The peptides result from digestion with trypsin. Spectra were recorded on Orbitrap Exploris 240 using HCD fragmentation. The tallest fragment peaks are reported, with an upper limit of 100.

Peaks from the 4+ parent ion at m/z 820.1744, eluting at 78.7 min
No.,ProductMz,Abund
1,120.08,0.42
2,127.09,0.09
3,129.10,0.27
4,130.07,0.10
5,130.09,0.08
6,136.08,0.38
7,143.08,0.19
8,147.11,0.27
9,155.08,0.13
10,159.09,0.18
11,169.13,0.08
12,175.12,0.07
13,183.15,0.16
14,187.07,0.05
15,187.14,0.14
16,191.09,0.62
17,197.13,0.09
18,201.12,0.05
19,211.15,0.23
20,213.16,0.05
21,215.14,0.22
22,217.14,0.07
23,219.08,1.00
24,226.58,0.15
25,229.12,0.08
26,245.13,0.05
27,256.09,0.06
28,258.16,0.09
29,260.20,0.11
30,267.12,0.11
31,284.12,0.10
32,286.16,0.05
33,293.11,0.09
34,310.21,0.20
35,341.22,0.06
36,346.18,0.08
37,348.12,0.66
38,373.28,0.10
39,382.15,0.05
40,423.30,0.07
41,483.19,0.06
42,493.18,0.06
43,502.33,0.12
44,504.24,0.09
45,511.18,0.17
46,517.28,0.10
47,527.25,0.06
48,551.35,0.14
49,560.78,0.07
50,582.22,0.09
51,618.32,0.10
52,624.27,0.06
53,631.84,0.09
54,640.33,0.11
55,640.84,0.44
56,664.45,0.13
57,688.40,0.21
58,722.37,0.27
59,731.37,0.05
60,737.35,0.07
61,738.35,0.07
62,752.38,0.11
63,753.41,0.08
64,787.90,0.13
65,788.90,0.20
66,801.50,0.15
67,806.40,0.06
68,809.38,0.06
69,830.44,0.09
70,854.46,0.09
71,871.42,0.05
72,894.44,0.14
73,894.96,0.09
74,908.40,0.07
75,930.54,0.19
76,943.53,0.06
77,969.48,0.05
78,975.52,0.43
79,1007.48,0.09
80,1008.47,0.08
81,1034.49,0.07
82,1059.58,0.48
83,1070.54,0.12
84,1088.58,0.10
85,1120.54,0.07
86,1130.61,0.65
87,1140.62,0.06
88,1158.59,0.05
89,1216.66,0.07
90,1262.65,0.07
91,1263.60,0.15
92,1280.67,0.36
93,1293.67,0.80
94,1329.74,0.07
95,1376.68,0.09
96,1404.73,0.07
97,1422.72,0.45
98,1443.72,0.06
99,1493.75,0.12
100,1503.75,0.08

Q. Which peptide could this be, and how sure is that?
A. SMYELLKPDGELITLMYPITDHVGGPPYK (prob. 0.99)

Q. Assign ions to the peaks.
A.
y1-H2O 129.10
y1-NH3 130.09
imm(Y) 136.08
y1 147.11
a2 191.09
b2 219.08
int(TLM) 346.18
b3 382.15
a4 483.19
b4-H2O 493.18
b4 511.18
y10-NH3^2 527.25
y6 618.32
b5 624.27
y12-H2O^2 631.84
y12^2 640.84
y13^2 722.37
b6 737.35
y14^2 787.90
y8 854.46
y16^2 894.96
y9 969.48
y10 1070.54
y21^2 1158.59
y12-H2O 1262.65
b11 1263.60
y12 1280.67
b12 1376.68
y13 1443.72

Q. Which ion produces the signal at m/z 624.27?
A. m/z 624.27: b5, the first 5 residues (SMYEL), charge 1+.

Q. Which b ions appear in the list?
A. b2, b3, b4, b5, b6, b11 and b12.

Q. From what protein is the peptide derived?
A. Thiocyanate methyltransferase 1 (HOL1, Q0WP12), residues 156 to 184.

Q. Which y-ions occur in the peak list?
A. y1, y6, y8, y9, y10, y12, y13, y14, y16 and y21.